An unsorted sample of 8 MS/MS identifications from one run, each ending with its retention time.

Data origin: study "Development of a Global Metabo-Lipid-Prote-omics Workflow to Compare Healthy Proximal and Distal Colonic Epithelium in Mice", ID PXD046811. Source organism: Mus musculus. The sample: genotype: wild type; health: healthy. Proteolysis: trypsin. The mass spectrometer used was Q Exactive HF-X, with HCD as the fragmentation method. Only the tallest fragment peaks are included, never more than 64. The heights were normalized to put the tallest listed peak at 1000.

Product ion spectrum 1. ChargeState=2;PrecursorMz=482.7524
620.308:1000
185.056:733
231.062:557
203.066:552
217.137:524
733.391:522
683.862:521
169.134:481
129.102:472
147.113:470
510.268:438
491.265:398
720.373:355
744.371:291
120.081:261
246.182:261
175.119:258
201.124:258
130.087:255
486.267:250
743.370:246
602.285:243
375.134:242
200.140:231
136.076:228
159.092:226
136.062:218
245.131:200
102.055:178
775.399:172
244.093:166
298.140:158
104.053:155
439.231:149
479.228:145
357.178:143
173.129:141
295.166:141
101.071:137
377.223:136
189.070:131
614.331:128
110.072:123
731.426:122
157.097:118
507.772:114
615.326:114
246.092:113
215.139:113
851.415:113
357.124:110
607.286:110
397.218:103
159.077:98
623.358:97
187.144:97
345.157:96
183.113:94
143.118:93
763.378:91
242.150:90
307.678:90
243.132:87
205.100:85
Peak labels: 101.071 Imm-Q | 104.053 Imm-M | 129.102 y1-H2O+ | 130.087 y1-NH3+ | 147.113 y1+ | 217.137 a2+ | 245.131 b2+ | 479.228 y4+ | 607.286 y5+ | 720.373 y6+ | 851.415 y7+
Peptide candidates:
1) LMLQMNSK [99%]
Probably co-isolated: DDIENMVK (2+, m/z 482.23): 231.062 b2+ | 246.182 y2+ | 377.223 y3+ | 491.265 y4+ | 620.308 y5+ | 733.391 y6+
Recorded at 57.1 min

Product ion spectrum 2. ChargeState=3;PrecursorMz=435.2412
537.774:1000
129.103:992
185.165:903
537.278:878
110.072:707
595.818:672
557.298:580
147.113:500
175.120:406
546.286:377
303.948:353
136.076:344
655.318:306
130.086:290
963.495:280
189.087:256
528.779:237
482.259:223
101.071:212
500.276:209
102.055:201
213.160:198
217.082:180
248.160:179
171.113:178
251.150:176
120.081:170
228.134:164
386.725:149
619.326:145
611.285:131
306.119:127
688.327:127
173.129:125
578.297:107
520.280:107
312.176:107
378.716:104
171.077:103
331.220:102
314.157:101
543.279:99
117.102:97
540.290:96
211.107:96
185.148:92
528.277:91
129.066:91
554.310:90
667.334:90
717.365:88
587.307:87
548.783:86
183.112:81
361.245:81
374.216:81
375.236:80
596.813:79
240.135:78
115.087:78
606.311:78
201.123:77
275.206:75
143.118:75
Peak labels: 101.071 Imm-Q | 102.055 Imm-E | 129.103 y1-H2O+ | 130.086 y1-NH3+ | 147.113 y1+ | 185.165 a2+ | 189.087 int(SE-CO) | 213.160 b2+ | 217.082 int(SE) | 228.134 int(VQ) | 248.160 y2+ | 361.245 y3+ | 374.216 y6++ | 482.259 y8++ | 528.779 b9++ | 537.278 y9-H2O++ | 537.774 y9-NH3++ | 546.286 y9++ | 557.298 b5+ | 587.307 y10-NH3++ | 595.818 y10++ | 619.326 y5+ | 963.495 y8+
Peptide candidates:
1) IVQSEKEELTK [99%]
Recorded at 32.0 min

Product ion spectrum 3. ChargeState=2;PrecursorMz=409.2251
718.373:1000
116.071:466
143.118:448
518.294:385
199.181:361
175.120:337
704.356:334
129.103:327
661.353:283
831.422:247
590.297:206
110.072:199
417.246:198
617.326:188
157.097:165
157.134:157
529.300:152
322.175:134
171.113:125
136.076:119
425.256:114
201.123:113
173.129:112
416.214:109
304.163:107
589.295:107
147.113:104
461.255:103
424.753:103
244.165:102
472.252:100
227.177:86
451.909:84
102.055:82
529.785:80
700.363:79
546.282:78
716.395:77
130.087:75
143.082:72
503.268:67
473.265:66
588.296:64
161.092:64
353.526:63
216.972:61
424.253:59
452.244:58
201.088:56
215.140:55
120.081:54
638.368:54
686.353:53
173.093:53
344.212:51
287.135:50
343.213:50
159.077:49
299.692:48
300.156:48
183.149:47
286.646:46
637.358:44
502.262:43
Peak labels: 102.055 Imm-E | 173.129 a2+ | 175.120 y1+ | 201.123 b2+ | 244.165 a3+ | 287.135 y2-NH3+ | 304.163 y2+ | 417.246 y3+ | 546.282 y4+ | 617.326 y5+ | 686.353 y6-H2O+ | 704.356 y6+
Peptide candidates:
1) ISAEIER [85%]
2) LSAEIER [10%]
The I/L forms fit the peaks equally well.
Recorded at 39.2 min

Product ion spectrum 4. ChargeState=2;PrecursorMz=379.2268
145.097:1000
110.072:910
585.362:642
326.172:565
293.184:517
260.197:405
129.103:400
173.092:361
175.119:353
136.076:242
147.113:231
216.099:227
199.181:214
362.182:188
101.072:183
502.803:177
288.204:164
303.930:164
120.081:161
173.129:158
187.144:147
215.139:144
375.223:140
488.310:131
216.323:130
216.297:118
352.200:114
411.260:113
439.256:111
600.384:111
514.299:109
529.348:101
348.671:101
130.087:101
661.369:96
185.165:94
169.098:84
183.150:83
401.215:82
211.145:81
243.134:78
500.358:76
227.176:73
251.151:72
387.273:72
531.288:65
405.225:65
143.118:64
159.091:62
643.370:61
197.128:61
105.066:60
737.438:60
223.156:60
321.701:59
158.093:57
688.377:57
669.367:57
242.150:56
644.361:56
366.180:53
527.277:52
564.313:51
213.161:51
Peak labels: 129.103 y1-H2O+ | 130.087 y1-NH3+ | 145.097 a2+ | 147.113 y1+ | 173.092 b2+ | 242.150 a3+ | 260.197 y2+ | 293.184 y5++ | 326.172 int(PLD) | 375.223 y3+ | 439.256 int(PLDL) | 488.310 y4+ | 585.362 y5+
Peptide candidates:
1) TAPLDLK [99%]
Recorded at 50.0 min

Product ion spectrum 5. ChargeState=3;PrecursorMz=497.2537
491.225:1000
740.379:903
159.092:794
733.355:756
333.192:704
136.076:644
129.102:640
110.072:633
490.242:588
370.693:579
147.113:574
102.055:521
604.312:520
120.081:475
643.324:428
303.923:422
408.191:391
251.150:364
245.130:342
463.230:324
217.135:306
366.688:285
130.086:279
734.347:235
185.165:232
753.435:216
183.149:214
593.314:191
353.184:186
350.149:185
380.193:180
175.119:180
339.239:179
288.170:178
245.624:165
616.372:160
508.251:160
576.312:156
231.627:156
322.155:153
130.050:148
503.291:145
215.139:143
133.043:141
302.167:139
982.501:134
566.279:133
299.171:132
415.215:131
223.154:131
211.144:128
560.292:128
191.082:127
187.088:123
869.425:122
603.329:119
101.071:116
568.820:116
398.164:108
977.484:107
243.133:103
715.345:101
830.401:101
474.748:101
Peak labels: 101.071 a1+ | 102.055 Imm-E | 110.072 Imm-H | 120.081 Imm-F | 129.102 y1-H2O+ | 130.086 y1-NH3+ | 136.076 Imm-Y | 147.113 y1+ | 159.092 Imm-W | 215.139 int(EL-CO) | 217.135 int(PF-CO) | 223.154 int(LH-CO) | 243.133 int(EL) | 245.130 int(PF) | 245.624 b4-H2O++ | 251.150 int(LH) | 302.167 b5-H2O++ | 322.155 int(YW-CO) | 333.192 y2+ | 350.149 int(YW) | 353.184 b3-H2O+ | 366.688 b6-H2O++ | 370.693 y5++ | 380.193 int(ELH) | 408.191 int(PFY) | 415.215 b7-H2O++ | 490.242 b4-H2O+ | 491.225 b4-NH3+ | 508.251 b4+ | 560.292 y8++ | 603.329 b5-H2O+ | 604.312 b5-NH3+ | 643.324 y4+ | 733.355 b6-NH3+ | 740.379 y5+ | 830.401 b7-NH3+ | 869.425 y6+ | 977.484 b8-NH3+ | 982.501 y7+
Peptide candidates:
1) QELHLEPFYWK [99%]
Recorded at 87.6 min

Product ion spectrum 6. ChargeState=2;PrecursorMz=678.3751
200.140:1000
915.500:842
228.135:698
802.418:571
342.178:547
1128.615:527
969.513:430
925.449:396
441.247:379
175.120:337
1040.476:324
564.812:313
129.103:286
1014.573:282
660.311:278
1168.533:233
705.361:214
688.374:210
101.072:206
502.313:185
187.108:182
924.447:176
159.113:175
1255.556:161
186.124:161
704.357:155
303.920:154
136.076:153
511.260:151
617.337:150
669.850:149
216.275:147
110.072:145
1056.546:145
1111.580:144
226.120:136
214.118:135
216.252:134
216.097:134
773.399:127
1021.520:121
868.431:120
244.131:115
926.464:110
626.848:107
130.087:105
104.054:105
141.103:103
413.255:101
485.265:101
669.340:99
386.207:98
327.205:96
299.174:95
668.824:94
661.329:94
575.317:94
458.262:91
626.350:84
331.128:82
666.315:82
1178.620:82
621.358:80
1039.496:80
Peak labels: 101.072 Imm-Q | 175.120 y1+ | 186.124 int(NV-CO) | 200.140 a2+ | 214.118 int(NV) | 228.135 b2+ | 299.174 int(LNA) | 327.205 int(INV) | 342.178 b3+ | 413.255 a4+ | 441.247 b4+ | 458.262 y8++ | 502.313 y4+ | 564.812 y10++ | 617.337 y5+ | 621.358 y11++ | 688.374 y6+ | 802.418 y7+ | 915.500 y8+ | 1014.573 y9+ | 1111.580 y10-NH3+ | 1128.615 y10+
Peptide candidates:
1) NINVLNADAQKR [99%]
Probably co-isolated: VSGADGYETEGIR (2+, m/z 677.32): 187.108 b2+ | 244.131 b3+ | 575.317 y5+ | 704.357 y6+ | 924.447 y8+
Recorded at 46.9 min

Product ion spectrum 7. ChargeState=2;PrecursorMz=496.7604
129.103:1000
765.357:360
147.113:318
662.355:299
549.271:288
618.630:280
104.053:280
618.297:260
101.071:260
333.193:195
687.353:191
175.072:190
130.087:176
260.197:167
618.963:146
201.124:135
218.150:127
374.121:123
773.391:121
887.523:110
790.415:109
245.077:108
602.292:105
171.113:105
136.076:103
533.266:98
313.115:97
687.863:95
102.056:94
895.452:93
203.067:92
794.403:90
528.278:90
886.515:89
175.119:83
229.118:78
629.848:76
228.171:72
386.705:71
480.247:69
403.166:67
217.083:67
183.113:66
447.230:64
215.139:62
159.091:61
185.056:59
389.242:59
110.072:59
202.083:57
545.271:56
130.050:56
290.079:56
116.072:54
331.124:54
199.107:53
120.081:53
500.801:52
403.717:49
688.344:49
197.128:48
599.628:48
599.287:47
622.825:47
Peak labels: 129.103 y1-H2O+ | 130.087 y1-NH3+ | 136.076 Imm-Y | 147.113 y1+ | 159.091 Imm-W | 228.171 b2+ | 333.193 y2+ | 447.230 y7++ | 528.278 b5-NH3+ | 545.271 y4+ | 602.292 y5+ | 765.357 y6+
Peptide candidates:
1) VKYGPDWK [90%]
Recorded at 43.6 min

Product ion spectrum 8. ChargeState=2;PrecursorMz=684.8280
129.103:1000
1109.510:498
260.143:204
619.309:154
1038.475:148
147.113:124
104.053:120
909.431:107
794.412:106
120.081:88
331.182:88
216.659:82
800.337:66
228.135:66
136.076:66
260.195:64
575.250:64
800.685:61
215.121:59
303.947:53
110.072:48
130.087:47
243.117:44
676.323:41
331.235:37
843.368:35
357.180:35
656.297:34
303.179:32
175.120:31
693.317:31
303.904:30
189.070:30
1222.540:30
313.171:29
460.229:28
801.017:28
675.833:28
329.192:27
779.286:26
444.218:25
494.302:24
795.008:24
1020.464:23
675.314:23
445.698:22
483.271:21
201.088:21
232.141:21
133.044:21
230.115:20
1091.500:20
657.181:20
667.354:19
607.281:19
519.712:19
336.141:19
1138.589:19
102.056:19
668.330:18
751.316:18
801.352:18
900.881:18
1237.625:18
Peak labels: 102.056 Imm-E | 104.053 Imm-M | 129.103 y1-H2O+ | 130.087 y1-NH3+ | 136.076 Imm-Y | 147.113 y1+ | 201.088 int(AE) | 243.117 b2-NH3+ | 260.143 b2+ | 260.195 y2+ | 313.171 b3-H2O+ | 331.182 b3+ | 331.235 y3+ | 460.229 b4+ | 494.302 y4+ | 519.712 b9++ | 575.250 b5+ | 619.309 y11++ | 675.833 parent-H2O++ | 676.323 parent-NH3++ | 794.412 y7+ | 909.431 y8+ | 1020.464 y9-H2O+ | 1038.475 y9+ | 1091.500 y10-H2O+ | 1109.510 y10+ | 1222.540 b11+ | 1237.625 y11+
Peptide candidates:
1) MKAEDGENYAIK [99%]
Recorded at 39.9 min